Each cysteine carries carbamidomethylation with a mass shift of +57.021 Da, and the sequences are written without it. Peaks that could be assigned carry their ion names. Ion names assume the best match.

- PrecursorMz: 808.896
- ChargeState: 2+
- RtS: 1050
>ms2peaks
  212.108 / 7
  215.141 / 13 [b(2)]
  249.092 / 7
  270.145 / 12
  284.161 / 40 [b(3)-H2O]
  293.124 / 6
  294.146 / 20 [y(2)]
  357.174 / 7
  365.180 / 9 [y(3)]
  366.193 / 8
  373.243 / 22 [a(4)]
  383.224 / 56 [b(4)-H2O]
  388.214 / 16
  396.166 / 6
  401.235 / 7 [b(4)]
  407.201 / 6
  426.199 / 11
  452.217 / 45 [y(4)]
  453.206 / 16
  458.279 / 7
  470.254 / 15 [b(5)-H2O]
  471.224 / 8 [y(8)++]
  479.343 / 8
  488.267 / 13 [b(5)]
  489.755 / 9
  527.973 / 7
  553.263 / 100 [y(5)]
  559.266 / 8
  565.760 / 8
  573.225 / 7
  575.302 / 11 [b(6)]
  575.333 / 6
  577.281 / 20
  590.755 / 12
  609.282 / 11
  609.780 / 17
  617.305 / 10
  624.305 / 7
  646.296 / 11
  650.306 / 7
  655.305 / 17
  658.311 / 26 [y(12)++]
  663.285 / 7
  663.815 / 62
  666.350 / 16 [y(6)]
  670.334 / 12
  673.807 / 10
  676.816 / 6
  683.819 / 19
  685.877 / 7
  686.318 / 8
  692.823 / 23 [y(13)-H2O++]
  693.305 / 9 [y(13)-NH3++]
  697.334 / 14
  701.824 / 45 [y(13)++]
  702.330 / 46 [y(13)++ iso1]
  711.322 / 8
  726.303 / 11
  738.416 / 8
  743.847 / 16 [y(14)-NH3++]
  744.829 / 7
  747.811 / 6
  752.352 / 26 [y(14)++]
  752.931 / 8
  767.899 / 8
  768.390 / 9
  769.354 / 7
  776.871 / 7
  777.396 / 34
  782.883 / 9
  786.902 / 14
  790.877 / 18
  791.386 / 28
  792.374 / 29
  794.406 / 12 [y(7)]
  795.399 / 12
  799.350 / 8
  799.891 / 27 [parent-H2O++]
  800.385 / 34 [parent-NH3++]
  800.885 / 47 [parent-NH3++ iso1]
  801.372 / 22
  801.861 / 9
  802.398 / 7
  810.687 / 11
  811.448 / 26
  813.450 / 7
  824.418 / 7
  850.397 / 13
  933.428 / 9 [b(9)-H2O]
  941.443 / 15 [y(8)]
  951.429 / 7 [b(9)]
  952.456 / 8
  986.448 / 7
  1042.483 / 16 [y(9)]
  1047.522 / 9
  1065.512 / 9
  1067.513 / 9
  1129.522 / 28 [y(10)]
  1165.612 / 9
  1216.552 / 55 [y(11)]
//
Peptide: ITSVSSTM(ox)QITSAM(ox)K 99%
Modifications: oxidation on M8 and oxidation on M14
Chemical formula: C65H117N17O26S2
Calculated monoisotopic mass: 1615.7797 Da
Intensity explained: 50%
Backbone bonds with an ion: 13 of 14

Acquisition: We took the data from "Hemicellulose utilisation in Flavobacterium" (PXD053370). The biological source of the sample is Flavobacterium sp. F52. Experimental condition: strain: DSM2064 (UW101); material: whole cells; medium: minimal A medium with xyloglucan. Digestion enzyme: trypsin. The measurements were made on Orbitrap Fusion.